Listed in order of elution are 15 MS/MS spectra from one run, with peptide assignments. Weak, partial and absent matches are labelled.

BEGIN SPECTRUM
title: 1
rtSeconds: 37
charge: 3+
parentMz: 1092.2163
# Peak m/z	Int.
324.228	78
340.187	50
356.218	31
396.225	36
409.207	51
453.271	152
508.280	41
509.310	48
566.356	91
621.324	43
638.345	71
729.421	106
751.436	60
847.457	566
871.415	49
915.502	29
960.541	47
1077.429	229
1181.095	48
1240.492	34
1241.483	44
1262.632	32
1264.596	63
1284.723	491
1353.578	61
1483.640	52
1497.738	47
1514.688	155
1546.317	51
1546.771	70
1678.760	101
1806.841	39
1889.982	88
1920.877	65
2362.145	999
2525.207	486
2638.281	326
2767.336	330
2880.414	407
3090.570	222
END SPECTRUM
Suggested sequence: NAPILELYPEMDGRFEDPNLLPLEVFDK 0.40
Measured neutral mass: 3273.627 Da
Marked peaks: 324.23: int PIL, 340.19: int PLE, 356.22: int ILE, 396.23: b4, 409.21: y3, 453.27: int PILE, 508.28: y4, 509.31: b5, 566.36: int PILEL, 621.32: b6-NH3, 638.35: b6, 729.42: int PILELY, 751.44: b7, 847.46: y7, 960.54: y8, 1181.10: y20²⁺, 1262.63: y21²⁺, 1284.72: y11, 2525.21: b22, 2638.28: b23, 2767.34: b24

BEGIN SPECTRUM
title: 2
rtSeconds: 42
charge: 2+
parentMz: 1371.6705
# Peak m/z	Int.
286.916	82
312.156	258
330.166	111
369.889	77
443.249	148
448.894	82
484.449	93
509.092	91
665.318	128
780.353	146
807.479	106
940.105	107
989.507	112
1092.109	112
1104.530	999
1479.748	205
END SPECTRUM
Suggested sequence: DTLIYPYSFYVYLPVQN(deam)GENFAK 0.90
Molecular formula: C132H184N26O38; Calculated monoisotopic mass: 2741.3265 Da; Backbone bonds with an ion: 6 of 22; Measured neutral mass: 2741.326 Da
Marked peaks: 312.16: b3-H2O, 330.17: b3, 443.25: b4, 665.32: y6, 780.35: y7, 1104.53: y10, 1479.75: y13

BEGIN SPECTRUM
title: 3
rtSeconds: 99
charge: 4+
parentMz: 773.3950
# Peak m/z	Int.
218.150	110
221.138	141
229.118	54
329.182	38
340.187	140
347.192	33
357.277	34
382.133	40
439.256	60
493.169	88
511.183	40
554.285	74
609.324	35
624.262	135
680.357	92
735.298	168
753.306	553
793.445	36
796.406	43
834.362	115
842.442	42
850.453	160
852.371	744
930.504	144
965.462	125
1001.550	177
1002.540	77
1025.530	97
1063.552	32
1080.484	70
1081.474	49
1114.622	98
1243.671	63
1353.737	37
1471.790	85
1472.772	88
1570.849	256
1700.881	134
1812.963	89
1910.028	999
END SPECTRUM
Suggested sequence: EHDELEVIDTPLEVDLEIAHLAYVEAK 0.75
Measured neutral mass: 3089.551 Da
Marked peaks: 218.15: y2, 229.12: int EV, 329.18: y3-H2O, 340.19: int PLE, 347.19: y3, 382.13: b3, 439.26: int PLEV, 493.17: b4-H2O, 511.18: b4, 554.29: int PLEVD, 609.32: y5, 624.26: b5, 680.36: y6, 735.30: b6-H2O, 753.31: b6, 793.45: y7, 834.36: b7-H2O, 850.45: y15²⁺, 852.37: b7, 930.50: y8, 965.46: b8, 1001.55: y9, 1063.55: y19²⁺, 1080.48: b9, 1114.62: y10, 1243.67: y11, 1471.79: y13, 1570.85: y14, 1812.96: y16, 1910.03: y17

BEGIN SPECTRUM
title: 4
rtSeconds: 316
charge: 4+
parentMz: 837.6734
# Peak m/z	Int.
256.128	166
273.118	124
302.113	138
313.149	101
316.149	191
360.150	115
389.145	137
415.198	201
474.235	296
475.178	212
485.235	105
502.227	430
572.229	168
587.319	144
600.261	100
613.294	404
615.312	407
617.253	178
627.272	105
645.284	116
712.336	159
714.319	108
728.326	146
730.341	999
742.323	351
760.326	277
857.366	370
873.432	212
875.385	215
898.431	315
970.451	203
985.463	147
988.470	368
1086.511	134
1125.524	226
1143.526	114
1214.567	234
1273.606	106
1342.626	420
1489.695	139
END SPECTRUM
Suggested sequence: QNENELVALSVKEQYLPASENAPLPSSVFSS 0.60
Measured neutral mass: 3346.664 Da
Marked peaks: 613.29: y6, 728.33: b6, 873.43: b15²⁺, 898.43: b8, 1489.70: y15

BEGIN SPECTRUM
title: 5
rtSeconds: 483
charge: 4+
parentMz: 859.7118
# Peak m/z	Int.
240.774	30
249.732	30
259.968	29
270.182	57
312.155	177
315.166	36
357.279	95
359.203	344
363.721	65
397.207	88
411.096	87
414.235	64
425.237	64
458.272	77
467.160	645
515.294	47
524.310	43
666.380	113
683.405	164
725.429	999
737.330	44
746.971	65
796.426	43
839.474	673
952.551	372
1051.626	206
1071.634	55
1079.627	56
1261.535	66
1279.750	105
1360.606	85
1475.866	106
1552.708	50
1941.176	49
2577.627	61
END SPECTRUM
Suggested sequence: GIVSNIVPVADMPYTTDGEPVDIVLNPLGVPSR at M+1 0.65 or GIVSNIVPVADM(ox)PYTADGEPIDIVLNPLGVPSR at M+1 0.25
The evidence is split between these peptides.
Measured neutral mass: 3434.818 Da (M+1 peak)
Marked peaks, assuming the first: 270.18: b3, 312.16: int PVD, 315.17: int SNI, 359.20: y3, 414.24: int IVSN, 425.24: int PVDI, 458.27: y4, 515.29: y5, 524.31: int PVDIV, 666.38: b7-NH3, 683.41: b7, 725.43: y7, 839.47: y8, 952.55: y9, 1051.63: y10, 1279.75: y12, 1475.87: y14

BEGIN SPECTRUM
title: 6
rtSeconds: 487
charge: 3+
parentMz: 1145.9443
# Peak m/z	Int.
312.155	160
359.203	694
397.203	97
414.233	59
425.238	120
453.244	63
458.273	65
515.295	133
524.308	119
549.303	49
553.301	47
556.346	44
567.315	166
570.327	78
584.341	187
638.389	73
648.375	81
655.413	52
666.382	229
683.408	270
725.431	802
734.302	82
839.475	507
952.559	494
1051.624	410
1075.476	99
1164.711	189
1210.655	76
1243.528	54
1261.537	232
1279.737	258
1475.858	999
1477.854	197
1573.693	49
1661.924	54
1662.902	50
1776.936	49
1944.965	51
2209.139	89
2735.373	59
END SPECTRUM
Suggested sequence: GIVSNIVPVADMPYTTDGEPVDIVLNPLGVPSR at M+1 0.90
Molecular formula: C153H248N38O49S; Calculated monoisotopic mass: 3433.7803 Da; Backbone bonds with an ion: 14 of 32; Measured neutral mass: 3434.811 Da (M+1 peak)
Marked peaks: 312.16: int PVD, 359.20: y3, 414.23: int IVSN, 425.24: int PVDI, 453.24: b5-H2O, 458.27: y4, 515.30: y5, 524.31: int PVDIV, 556.35: a6, 567.32: b6-NH3, 584.34: b6, 655.41: a7, 666.38: b7-NH3, 683.41: b7, 725.43: y7, 839.48: y8, 952.56: y9, 1051.62: y10, 1164.71: y11, 1279.74: y12, 1475.86: y14, 1661.92: y16, 1776.94: y17, 2735.37: y26-NH3

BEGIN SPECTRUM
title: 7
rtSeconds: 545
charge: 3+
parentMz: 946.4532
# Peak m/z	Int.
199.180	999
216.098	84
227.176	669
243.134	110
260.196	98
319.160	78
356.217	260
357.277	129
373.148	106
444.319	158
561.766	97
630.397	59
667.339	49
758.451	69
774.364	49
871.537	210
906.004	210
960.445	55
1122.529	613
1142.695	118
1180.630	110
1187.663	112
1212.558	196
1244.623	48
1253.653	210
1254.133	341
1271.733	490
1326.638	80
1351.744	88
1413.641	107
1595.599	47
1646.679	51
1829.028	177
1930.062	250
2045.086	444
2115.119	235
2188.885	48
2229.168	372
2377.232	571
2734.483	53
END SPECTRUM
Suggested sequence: unassigned
Measured neutral mass: 2836.338 Da

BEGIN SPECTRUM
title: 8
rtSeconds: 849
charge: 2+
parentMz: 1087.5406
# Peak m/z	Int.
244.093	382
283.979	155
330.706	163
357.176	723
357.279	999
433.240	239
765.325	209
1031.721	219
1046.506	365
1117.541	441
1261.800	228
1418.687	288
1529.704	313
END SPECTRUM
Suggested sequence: NEISAIQGMIAN(deam)AQEAVAQSK 0.60 or NEISAIQGMIANAQ(deam)EAVAQSK 0.25
The doubt is over which residue is modified.
Measured neutral mass: 2173.067 Da
Marked peaks, assuming the first: 244.09: b2, 357.18: b3, 433.24: y4, 1046.51: y10, 1117.54: y11, 1418.69: y14, 1529.70: y15-NH3

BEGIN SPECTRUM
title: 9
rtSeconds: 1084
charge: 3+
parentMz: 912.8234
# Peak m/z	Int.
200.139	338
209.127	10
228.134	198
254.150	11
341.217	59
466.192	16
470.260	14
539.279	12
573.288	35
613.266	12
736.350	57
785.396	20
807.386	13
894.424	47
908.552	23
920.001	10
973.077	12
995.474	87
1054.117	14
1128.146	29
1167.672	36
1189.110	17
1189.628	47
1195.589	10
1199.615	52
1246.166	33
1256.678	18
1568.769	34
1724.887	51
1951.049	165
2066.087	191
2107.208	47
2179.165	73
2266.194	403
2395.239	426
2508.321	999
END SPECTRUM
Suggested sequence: no confident match
Measured neutral mass: 2735.448 Da

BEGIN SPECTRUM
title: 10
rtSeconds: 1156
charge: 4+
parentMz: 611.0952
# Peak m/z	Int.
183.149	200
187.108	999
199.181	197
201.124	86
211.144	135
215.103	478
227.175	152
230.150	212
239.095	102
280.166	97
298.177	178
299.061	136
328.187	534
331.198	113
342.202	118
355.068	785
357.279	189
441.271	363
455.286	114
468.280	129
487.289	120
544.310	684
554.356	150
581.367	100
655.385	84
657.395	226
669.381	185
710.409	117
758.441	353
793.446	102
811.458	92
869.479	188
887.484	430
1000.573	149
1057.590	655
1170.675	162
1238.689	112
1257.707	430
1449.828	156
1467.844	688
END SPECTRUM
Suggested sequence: not identified
Measured neutral mass: 2440.352 Da

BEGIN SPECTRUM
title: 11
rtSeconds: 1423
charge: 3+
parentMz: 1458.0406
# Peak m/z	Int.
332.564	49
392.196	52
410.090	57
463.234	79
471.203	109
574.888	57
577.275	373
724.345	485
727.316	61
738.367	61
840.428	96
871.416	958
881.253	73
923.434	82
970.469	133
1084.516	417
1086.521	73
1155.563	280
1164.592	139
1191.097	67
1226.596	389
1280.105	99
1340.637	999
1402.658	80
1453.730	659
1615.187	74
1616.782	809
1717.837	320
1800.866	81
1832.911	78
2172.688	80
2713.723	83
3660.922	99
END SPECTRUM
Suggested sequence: VLSTIGSQTNYGTNTNFPNM(ox)QQQLTYLNAANVFFNAMNK at M+1 0.45 or ILSTIGSQTNYGTNTNFPNMQQQLTYLNAANVFFNAMNK at M+3 0.25
The evidence is split between these peptides.
Measured neutral mass: 4371.100 Da (M+1 peak)
Marked peaks, assuming the first: 392.20: y3, 463.23: y4, 577.28: y5, 724.35: y6, 871.42: y7, 970.47: y8, 1084.52: y9, 1155.56: y10, 1164.59: b11, 1226.60: y11, 1340.64: y12, 1453.73: y13, 1616.78: y14, 1717.84: y15

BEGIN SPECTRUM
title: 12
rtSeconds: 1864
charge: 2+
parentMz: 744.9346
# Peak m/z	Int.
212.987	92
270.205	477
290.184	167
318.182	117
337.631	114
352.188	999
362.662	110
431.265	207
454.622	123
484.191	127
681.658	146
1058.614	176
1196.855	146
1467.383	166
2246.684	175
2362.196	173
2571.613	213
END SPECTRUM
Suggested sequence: (cam)-LFLAVLC(cam)ALVGQK 0.40
Measured neutral mass: 1487.855 Da
Marked peaks: 290.18: a2, 318.18: b2, 431.27: b3, 1058.61: b9

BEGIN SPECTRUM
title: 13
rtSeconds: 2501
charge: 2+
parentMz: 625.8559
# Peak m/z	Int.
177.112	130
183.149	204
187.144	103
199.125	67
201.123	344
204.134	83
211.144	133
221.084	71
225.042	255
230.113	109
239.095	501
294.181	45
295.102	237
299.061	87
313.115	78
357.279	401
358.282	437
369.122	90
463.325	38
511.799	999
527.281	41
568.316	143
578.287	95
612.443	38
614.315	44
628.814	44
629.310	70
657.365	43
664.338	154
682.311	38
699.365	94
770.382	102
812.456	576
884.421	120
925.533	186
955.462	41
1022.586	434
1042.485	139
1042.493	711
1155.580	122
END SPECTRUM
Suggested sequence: DLPLLKYLFE 0.80
Measured neutral mass: 1249.697 Da
Marked peaks: 201.12: a2, 511.80: y8²⁺, 699.37: y5, 812.46: y6, 925.53: y7, 1022.59: y8

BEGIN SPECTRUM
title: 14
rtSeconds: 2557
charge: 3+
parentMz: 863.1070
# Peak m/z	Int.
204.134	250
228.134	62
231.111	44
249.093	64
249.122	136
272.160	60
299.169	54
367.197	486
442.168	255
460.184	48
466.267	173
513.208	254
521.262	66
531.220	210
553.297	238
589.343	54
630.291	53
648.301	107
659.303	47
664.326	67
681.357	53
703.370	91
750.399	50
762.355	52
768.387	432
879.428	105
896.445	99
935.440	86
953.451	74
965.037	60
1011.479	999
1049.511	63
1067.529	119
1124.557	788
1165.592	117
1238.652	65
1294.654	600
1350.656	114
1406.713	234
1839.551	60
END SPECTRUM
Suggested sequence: unidentified
Measured neutral mass: 2586.299 Da

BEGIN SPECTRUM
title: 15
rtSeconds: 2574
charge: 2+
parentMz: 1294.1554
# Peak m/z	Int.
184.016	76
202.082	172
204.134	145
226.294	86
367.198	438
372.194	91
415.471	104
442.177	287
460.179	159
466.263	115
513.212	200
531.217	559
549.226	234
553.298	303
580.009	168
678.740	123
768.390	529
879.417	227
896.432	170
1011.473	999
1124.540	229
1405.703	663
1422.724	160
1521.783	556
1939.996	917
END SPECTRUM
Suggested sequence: none found
Measured neutral mass: 2586.296 Da

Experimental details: The sample: organism: Helicobacter pylori. Proteolysis was carried out with trypsin.